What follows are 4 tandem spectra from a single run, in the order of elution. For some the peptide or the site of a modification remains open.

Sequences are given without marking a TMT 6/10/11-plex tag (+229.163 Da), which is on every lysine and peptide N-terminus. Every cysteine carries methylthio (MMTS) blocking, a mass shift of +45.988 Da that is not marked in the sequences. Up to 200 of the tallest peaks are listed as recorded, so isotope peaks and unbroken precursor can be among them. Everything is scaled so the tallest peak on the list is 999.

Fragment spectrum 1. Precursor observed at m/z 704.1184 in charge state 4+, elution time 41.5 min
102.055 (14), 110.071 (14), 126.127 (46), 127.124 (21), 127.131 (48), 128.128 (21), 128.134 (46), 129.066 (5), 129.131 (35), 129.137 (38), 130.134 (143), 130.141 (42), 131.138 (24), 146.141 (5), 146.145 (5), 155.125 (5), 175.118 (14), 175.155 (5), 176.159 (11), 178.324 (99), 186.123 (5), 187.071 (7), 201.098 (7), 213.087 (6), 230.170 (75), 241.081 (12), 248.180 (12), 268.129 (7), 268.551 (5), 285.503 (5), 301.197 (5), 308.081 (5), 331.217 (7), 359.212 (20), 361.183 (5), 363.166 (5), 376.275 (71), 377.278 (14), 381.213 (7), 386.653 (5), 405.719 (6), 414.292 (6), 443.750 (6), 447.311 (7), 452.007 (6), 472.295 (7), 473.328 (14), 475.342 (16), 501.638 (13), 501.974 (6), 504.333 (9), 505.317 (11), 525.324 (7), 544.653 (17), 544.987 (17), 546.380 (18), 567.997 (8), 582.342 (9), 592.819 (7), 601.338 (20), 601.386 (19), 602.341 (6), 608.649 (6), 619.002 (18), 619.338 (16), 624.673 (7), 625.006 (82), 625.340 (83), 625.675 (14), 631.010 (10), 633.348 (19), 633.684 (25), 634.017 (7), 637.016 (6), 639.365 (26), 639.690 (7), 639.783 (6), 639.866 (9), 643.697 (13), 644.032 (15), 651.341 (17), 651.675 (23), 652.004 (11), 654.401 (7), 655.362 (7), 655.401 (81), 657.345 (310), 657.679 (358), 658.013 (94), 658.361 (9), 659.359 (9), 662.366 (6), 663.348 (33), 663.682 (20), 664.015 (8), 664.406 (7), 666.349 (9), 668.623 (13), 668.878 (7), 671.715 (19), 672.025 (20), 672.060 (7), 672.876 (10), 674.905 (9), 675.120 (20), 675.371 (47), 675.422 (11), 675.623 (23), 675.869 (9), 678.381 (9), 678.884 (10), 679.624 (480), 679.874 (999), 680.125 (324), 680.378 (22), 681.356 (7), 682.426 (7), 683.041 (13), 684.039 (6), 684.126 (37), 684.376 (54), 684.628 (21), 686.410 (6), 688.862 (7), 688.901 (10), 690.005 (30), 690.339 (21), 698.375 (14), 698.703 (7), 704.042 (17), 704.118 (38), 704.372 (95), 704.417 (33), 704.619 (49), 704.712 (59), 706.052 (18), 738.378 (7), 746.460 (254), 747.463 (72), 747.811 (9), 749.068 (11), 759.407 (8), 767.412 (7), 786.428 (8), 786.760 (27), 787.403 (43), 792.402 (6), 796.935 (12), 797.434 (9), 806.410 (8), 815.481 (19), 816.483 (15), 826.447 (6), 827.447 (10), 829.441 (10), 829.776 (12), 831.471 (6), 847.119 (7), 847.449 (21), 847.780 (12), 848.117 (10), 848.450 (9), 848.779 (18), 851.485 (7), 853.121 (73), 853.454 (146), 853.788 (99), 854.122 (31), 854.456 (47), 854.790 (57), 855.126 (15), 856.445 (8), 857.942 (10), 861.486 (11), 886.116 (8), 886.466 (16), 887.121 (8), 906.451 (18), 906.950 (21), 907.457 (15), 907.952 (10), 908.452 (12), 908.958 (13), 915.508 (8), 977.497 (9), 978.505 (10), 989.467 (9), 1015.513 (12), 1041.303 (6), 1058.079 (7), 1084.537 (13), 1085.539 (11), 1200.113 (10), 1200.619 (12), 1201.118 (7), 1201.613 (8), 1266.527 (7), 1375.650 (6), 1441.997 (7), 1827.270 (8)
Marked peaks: 102.055 imm. E, 126.127 tag reporter, 127.124 tag reporter, 127.131 tag reporter, 128.128 tag reporter, 128.134 tag reporter, 129.131 tag reporter, 129.137 tag reporter, 130.134 tag reporter, 130.141 tag reporter, 131.138 tag reporter, 230.170 whole tag, 331.217 a1, 359.212 b1, 376.275 y1, 377.278 y1 M+1, 472.295 b2, 475.342 y2, 501.638 y9 3+, 501.974 y9 3+ M+1, 544.653 y10 3+, 544.987 y10 3+ M+1, 546.380 y3, 601.338 b3, 602.341 b3 M+1, 658.361 b4, 675.422 y4, 679.624 precursor-H3PO4 4+, 679.874 precursor-H3PO4 4+ M+1, 680.125 precursor-H3PO4 4+ M+2, 680.378 precursor-H3PO4 4+ M+3, 690.005 b13 3+, 690.339 b13 3+ M+1, 704.118 precursor 4+, 704.372 precursor 4+ M+1, 704.619 precursor 4+ M+2, 738.378 y15 3+, 746.460 y5, 747.463 y5 M+1, 759.407 a5, 787.403 b5, 861.486 y6, 886.466 b6, 915.508 y12-H3PO4 2+, 1015.513 b7, 1058.079 y15-H3PO4 2+, 1084.537 b8-H3PO4, 1085.539 b8-H3PO4 M+1
Match: ELEGEVES[+79.9663]EQKRN[+0.9840]AEAVK [0.85]
Explained intensity: 51%
Stretches of unproven order: Q10-R12

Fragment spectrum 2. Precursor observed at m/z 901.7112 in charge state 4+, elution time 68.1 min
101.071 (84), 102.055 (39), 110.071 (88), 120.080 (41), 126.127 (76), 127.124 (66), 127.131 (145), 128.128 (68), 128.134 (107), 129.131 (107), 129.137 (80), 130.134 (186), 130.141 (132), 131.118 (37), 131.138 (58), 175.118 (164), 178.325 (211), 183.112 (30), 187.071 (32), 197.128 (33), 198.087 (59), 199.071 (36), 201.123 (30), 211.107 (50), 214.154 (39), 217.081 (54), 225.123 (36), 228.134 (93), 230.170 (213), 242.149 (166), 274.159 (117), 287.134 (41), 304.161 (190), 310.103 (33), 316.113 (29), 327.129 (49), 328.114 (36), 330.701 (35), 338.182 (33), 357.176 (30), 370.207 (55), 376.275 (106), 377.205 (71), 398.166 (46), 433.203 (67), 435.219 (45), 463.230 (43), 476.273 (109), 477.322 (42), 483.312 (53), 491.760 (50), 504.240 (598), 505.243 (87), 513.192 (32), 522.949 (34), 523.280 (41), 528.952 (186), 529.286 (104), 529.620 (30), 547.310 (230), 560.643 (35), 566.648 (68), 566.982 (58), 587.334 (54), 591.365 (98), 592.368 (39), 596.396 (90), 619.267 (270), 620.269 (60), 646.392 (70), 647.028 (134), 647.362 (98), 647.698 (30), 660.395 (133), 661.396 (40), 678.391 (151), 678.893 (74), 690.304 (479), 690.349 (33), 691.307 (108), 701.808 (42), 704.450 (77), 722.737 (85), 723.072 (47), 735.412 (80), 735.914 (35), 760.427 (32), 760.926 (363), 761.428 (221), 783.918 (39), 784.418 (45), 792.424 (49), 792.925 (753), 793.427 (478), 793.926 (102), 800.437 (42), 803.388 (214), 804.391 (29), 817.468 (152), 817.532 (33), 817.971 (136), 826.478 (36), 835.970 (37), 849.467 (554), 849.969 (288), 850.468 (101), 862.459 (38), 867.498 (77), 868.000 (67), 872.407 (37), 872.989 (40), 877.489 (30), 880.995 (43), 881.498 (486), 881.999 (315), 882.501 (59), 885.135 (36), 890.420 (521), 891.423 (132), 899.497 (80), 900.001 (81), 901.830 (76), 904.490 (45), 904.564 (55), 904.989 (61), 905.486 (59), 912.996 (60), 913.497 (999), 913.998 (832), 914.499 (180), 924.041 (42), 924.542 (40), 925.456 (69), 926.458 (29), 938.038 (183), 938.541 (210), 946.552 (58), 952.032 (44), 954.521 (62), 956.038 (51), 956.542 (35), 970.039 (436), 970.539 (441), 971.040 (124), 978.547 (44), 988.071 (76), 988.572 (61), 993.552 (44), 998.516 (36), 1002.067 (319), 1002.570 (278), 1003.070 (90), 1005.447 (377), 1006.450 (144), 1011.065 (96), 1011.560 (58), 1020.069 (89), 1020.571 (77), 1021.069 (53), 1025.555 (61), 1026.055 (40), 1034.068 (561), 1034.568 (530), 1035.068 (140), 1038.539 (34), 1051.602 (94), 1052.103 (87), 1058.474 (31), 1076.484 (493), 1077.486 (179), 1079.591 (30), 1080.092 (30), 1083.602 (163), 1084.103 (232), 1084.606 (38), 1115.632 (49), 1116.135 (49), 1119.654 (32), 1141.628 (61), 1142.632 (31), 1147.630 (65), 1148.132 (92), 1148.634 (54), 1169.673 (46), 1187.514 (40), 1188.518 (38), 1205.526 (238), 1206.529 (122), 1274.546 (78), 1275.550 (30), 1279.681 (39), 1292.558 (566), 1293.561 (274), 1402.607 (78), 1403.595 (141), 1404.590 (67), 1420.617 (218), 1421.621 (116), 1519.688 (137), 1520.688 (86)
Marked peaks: nothing assigned
Match: unidentified

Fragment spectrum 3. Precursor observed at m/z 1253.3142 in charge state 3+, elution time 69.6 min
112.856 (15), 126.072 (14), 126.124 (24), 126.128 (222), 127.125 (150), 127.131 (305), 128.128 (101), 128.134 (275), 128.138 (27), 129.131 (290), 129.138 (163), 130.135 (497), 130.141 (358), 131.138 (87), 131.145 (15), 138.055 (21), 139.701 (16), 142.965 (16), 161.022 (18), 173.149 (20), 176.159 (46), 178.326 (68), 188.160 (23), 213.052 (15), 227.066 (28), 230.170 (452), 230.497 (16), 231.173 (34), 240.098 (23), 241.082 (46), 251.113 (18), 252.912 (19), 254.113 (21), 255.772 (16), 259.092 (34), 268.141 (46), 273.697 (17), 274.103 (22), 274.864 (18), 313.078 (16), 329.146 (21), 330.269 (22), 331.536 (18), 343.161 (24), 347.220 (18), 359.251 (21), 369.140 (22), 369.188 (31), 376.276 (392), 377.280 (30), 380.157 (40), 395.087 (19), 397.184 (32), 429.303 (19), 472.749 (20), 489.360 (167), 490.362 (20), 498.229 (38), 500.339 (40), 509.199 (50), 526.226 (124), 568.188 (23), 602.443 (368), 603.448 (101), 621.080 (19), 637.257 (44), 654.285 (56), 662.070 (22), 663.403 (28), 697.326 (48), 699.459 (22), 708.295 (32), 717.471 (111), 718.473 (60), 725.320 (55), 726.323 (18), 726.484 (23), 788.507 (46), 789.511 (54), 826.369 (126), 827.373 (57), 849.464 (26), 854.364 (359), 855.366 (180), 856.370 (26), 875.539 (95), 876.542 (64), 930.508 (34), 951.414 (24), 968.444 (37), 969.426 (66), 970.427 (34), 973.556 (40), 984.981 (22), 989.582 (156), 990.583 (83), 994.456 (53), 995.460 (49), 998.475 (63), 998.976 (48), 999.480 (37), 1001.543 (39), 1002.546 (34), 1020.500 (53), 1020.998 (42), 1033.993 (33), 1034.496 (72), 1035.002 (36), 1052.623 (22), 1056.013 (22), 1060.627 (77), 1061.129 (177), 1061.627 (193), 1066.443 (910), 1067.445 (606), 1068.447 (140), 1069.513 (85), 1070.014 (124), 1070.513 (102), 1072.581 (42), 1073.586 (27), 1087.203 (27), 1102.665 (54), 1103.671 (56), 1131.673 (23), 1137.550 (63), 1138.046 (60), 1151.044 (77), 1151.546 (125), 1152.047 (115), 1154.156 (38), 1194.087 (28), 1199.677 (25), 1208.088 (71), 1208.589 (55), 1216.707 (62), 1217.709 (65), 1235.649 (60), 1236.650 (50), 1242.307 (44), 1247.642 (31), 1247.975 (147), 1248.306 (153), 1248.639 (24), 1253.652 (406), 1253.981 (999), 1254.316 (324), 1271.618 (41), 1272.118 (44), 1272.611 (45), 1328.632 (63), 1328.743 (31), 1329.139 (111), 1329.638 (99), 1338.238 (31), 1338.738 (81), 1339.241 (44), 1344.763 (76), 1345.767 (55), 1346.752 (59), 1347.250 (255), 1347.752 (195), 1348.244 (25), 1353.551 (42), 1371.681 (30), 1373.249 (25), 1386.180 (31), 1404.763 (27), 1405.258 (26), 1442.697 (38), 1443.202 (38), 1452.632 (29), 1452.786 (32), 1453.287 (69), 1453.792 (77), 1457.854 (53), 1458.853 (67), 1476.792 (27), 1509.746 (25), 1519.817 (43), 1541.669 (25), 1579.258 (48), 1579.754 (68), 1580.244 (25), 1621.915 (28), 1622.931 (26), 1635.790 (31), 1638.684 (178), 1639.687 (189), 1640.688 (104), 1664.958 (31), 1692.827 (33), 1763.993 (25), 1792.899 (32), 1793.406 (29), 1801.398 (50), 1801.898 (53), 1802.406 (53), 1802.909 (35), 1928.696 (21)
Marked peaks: 126.124 tag reporter, 126.128 tag reporter, 127.125 tag reporter, 127.131 tag reporter, 128.128 tag reporter, 128.134 tag reporter, 128.138 tag reporter, 129.131 tag reporter, 129.138 tag reporter, 130.135 tag reporter, 130.141 tag reporter, 131.138 tag reporter, 131.145 tag reporter, 230.170 whole tag, 231.173 whole tag M+1, 274.103 int DGT, 329.146 int EQA, 359.251 y1-NH3, 376.276 y1, 377.280 y1 M+1, 429.303 int KA, 489.360 y2, 490.362 y2 M+1, 500.339 int KAA, 602.443 y3, 603.448 y3 M+1, 663.403 int KAAY, 699.459 y4-H2O, 717.471 y4, 718.473 y4 M+1, 725.320 b4, 726.323 b4 M+1, 788.507 y5, 854.364 b5, 855.366 b5 M+1, 856.370 b5 M+2, 875.539 y6, 876.542 y6 M+1, 951.414 b6, 989.582 y7, 990.583 y7 M+1, 998.475 b14 2+, 998.976 b14 2+ M+1, 999.480 b14 2+ M+2, 1033.993 b15 2+, 1034.496 b15 2+ M+1, 1035.002 b15 2+ M+2, 1060.627 y15 2+, 1061.129 y15 2+ M+1, 1061.627 y15 2+ M+2, 1066.443 b7, 1067.445 b7 M+1, 1068.447 b7 M+2, 1069.513 b16 2+, 1070.014 b16 2+ M+1, 1070.513 b16 2+ M+2, 1102.665 y8, 1103.671 y8 M+1, 1151.044 b17 2+, 1151.546 b17 2+ M+1, 1152.047 b17 2+ M+2, 1199.677 y9-NH3, 1216.707 y9, 1217.709 y9 M+1, 1247.642 precursor-NH3 3+, 1271.618 b19 2+, 1272.118 b19 2+ M+1, 1272.611 b19 2+ M+2, 1328.632 b20 2+, 1329.139 b20 2+ M+1, 1329.638 b20 2+ M+2, 1338.238 y21-NH3 2+, 1338.738 y21-NH3 2+ M+1, 1339.241 y21-NH3 2+ M+2, 1344.763 y10, 1345.767 y10 M+1, 1346.752 y21 2+, 1353.551 b10, 1452.632 b11, 1452.786 y23 2+, 1453.287 y23 2+ M+1, 1453.792 y23 2+ M+2, 1457.854 y11, 1458.853 y11 M+1, 1638.684 b13, 1639.687 b13 M+1, 1640.688 b13 M+2
Match: EEQAEPDGTEVADKAAYLQNLNSADLLK, carrying a potassium ion in place of a proton (+37.956 Da) at an undetermined site [0.90]

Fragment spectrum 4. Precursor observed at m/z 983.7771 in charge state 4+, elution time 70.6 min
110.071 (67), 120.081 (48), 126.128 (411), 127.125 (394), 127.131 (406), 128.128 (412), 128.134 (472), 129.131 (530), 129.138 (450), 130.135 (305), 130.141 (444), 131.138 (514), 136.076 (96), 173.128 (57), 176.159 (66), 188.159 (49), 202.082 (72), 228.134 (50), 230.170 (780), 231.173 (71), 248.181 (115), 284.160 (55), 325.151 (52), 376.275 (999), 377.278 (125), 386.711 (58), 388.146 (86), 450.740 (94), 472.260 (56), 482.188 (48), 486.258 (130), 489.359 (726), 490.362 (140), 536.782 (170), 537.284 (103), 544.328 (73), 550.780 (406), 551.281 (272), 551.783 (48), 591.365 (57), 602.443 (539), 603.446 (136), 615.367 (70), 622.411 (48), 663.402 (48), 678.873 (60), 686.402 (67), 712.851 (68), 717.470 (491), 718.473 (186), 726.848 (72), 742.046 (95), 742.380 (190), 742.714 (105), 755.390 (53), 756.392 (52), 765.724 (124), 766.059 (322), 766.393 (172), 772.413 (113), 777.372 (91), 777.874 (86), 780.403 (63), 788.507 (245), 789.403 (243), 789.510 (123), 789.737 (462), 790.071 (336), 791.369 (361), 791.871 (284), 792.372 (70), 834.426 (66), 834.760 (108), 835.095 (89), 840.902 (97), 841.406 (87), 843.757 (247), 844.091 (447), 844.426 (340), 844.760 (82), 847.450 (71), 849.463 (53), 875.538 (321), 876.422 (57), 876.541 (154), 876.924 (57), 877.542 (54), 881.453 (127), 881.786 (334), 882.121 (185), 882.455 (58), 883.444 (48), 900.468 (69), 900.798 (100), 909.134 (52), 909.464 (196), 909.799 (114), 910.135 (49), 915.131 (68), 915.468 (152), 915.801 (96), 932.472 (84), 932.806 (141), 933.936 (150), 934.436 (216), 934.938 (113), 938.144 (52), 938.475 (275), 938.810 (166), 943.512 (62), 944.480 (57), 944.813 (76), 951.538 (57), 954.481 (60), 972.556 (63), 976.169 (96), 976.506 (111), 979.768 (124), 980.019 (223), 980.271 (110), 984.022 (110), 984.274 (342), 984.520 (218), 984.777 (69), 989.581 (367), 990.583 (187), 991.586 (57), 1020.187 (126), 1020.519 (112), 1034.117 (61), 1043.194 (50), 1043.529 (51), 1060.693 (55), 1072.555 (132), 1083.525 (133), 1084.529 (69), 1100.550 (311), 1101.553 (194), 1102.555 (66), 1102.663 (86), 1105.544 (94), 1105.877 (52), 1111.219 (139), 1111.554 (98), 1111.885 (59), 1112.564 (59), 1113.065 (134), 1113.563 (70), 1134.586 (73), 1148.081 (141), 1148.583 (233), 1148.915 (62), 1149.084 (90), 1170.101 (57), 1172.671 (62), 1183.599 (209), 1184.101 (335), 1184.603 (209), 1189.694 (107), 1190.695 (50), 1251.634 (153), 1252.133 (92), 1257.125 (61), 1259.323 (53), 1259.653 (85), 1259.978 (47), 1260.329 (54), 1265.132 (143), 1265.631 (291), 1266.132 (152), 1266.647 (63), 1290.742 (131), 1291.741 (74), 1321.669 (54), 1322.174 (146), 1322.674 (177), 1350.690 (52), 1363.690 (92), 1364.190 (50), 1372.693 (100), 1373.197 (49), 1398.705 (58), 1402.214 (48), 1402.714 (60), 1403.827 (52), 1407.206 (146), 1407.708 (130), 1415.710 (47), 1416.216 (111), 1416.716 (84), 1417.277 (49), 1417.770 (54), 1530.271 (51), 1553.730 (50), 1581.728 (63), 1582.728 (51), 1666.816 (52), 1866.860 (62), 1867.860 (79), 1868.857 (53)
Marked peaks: 126.128 tag reporter, 127.125 tag reporter, 127.131 tag reporter, 128.128 tag reporter, 128.134 tag reporter, 129.131 tag reporter, 129.138 tag reporter, 130.135 tag reporter, 130.141 tag reporter, 131.138 tag reporter, 136.076 imm. Y, 202.082 int NS, 228.134 int LN, 230.170 whole tag, 231.173 whole tag M+1, 376.275 y1, 377.278 y1 M+1, 386.711 b4 2+, 388.146 int NSAD, 450.740 b5 2+, 482.188 int PDGT[-18.0106]E, 486.258 b6 2+, 489.359 y2, 490.362 y2 M+1, 544.328 int ADK, 550.780 b7 2+, 551.281 b7 2+ M+1, 551.783 b7 2+ M+2, 602.443 y3, 603.446 y3 M+1, 615.367 int ADKA, 663.402 int KAAY, 717.470 y4, 718.473 y4 M+1, 726.848 b11 2+, 742.046 b16 3+, 742.380 b16 3+ M+1, 742.714 b16 3+ M+2, 755.390 b4-NH3, 756.392 b4-NH3 M+1, 765.724 b17 3+, 766.059 b17 3+ M+1, 766.393 b17 3+ M+2, 772.413 b4, 788.507 y5, 789.403 b18 3+, 789.510 y5 M+1, 789.737 b18 3+ M+1, 790.071 b18 3+ M+2, 791.369 b12 2+, 791.871 b12 2+ M+1, 792.372 b12 2+ M+2, 840.902 b13 2+, 841.406 b13 2+ M+1, 843.757 b19 3+, 844.091 b19 3+ M+1, 844.426 b19 3+ M+2, 844.760 b19 3+ M+3, 875.538 y6, 876.422 b14 2+, 876.541 y6 M+1, 876.924 b14 2+ M+1, 877.542 y6 M+2, 881.453 b20 3+, 881.786 b20 3+ M+1, 882.121 b20 3+ M+2, 882.455 b20 3+ M+3, 883.444 b5-NH3, 900.468 b5, 915.131 b21 3+, 915.468 b21 3+ M+1, 915.801 b21 3+ M+2, 933.936 b15 2+, 934.436 b15 2+ M+1, 934.938 b15 2+ M+2, 954.481 b6-NH3, 972.556 y7-NH3, 989.581 y7, 990.583 y7 M+1, 991.586 y7 M+2, 1072.555 a7, 1083.525 b7-NH3, 1084.529 b7-NH3 M+1, 1100.550 b7, 1101.553 b7 M+1, 1102.555 b7 M+2, 1102.663 y8, 1148.081 b17 2+, 1148.583 b28 3+, 1148.915 b28 3+ M+1, 1172.671 y9-NH3, 1183.599 b18 2+, 1184.101 b18 2+ M+1, 1184.603 b18 2+ M+2, 1189.694 y9, 1190.695 y9 M+1, 1265.132 b19 2+, 1265.631 b19 2+ M+1, 1266.132 b19 2+ M+2, 1290.742 y10, 1291.741 y10 M+1, 1321.669 b20 2+, 1322.174 b20 2+ M+1, 1322.674 b20 2+ M+2, 1363.690 b21-NH3 2+, 1364.190 b21-NH3 2+ M+1, 1403.827 y11, 1407.206 b22-NH3 2+, 1407.708 b22-NH3 2+ M+1, 1415.710 b22 2+, 1416.216 b22 2+ M+1, 1416.716 b22 2+ M+2, 1553.730 a12, 1581.728 b12, 1582.728 b12 M+1, 1866.860 b15, 1867.860 b15 M+1, 1868.857 b15 M+2
Match: QREEQAEPDGT[-18.0106]EVADKAAYLTSLNSADLLK [0.50]; alternatively QREEQAEPD[-18.0106]GTEVADKAAYLTSLNSADLLK [0.35]

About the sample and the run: The sample material stems from Mus musculus. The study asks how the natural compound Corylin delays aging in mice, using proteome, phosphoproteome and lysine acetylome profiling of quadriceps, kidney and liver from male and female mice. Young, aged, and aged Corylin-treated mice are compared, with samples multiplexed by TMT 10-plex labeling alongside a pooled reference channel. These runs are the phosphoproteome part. Sample conditions: strain: C57BL/6J; material: quadriceps muscle; extract: TiO2 phosphopeptide enrichment (acetyl-lysine flow-through); sex: female; mixed groups: young, aged, aged + Corylin, pooled reference. Proteins were digested with trypsin. Spectrometer: Orbitrap Fusion Lumos.